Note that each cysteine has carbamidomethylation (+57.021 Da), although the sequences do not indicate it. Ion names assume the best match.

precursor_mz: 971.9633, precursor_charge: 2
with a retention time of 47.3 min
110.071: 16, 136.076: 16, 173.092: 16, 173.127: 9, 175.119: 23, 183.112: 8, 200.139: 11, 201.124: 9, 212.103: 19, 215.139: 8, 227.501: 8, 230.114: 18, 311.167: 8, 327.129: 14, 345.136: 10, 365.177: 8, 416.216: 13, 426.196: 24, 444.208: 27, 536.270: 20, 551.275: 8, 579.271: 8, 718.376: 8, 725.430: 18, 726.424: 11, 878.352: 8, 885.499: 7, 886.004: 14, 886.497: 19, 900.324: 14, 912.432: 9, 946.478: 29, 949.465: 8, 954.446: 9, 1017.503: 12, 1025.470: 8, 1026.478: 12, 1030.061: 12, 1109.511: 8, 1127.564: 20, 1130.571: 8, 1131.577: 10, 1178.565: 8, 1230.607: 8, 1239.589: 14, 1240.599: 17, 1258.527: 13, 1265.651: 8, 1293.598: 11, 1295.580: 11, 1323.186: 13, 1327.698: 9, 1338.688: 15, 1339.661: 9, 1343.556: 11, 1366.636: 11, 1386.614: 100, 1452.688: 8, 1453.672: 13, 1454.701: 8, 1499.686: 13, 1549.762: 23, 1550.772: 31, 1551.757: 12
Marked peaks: y7 (900.324) | y11 (1386.614) | y12 +I (1499.686) | b4 (345.136) | b5 +V (444.208) | b4-H2O (327.129) | b5-H2O (426.196) | immonium Y (136.076)
Interpretation: AGDTVIPLYIPQCGECK with a sodium ion in place of a proton (+21.982 Da); the site is not settled (0.40)

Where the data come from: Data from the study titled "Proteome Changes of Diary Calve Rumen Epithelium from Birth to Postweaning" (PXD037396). The sample was prepared from Bos taurus. Digestion protease: trypsin. The fragmentation method was HCD, and the measurements were made on Q Exactive HF.